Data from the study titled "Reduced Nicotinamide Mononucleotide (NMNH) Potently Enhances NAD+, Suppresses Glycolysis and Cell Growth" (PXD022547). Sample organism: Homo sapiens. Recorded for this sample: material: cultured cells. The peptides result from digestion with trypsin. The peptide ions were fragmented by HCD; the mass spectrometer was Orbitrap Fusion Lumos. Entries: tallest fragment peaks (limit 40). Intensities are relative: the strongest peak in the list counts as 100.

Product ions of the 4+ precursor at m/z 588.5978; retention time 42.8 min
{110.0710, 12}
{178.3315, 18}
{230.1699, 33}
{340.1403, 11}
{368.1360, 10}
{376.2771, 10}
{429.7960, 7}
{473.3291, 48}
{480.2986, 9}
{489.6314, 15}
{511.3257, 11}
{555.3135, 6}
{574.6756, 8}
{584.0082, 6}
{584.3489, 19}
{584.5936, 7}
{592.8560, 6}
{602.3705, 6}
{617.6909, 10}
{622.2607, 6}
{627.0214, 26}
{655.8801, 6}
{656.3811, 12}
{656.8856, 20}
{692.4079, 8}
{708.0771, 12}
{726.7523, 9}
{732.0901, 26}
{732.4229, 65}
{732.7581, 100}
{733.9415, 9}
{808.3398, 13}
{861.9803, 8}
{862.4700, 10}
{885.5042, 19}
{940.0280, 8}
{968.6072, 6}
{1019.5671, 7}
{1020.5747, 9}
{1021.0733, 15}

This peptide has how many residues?
Length: 11 residues.

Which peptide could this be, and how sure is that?
- (tmt)-MK(tmt)NYNK(tmt)PWEPK(tmt) (99%)

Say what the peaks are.
intact tag at 230.1699; y1 at 376.2771; y2 at 473.3291; b6(3+) at 489.6314; b5(2+) at 555.3135; b8(3+) at 584.0082; y3 at 602.3705; b9(3+) at 627.0214; YNK(tmt)P internal at 732.4229; b6(2+) at 733.9415; y5 at 885.5042; b9(2+) at 940.0280

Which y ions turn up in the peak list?
y1, y2, y3 and y5.

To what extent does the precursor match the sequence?
The error is -0.9 ppm, given a calculated m/z of 588.5983.

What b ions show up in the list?
b5, b6, b8 and b9.